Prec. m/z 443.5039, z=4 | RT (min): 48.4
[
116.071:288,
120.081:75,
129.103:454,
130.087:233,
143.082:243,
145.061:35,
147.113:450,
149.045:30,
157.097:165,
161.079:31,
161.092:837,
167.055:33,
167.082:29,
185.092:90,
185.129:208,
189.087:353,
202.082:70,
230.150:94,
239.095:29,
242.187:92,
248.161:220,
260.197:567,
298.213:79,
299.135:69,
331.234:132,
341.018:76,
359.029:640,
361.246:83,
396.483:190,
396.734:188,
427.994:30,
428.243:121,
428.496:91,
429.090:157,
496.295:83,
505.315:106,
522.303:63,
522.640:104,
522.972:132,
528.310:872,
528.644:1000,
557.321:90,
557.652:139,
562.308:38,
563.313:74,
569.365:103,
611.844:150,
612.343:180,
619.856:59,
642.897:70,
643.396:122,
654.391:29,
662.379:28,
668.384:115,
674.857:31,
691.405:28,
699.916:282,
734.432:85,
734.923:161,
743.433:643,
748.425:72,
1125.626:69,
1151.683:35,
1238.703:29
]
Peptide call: TSPSNFKVRFFVLTK - 0.99
Molecular formula: C84H131N21O21; Monoisotopic mass: 1769.9828 Da; Mass error: +2.1 ppm; Share of listed intensity explained: 65%; Cleavages seen: 10 of 14; Organism: Homo sapiens
Interpreted peaks: y1 (147.113), y2 (248.161), y3 (361.246), y8(2+) (505.315), y9(2+) (569.365), y10(2+) (642.897), y11(2+) (699.916), y12(2+) (743.433), y13(3+) (528.310), y13(4+) (396.483), y14(3+) (557.321), b2 (189.087), y1-H2O (129.103), y1-NH3 (130.087), y2-H2O (230.150), y2-NH3(2+) (116.071), y11-NH3(2+) (691.405), y12-H2O(2+) (734.432), y12-NH3(2+) (734.923), a2 (161.092), SP-CO internal (157.097), SP-H2O internal (167.082), SP internal (185.092), SN internal (202.082), PSN internal (299.135), imm(F) (120.081), y13(4+) 13C (396.734), y13(3+) 13C (528.644), y14(3+) 13C (557.652)

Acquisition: The specimen is from Homo sapiens. Digestion enzyme: trypsin. The fragmentation method was HCD.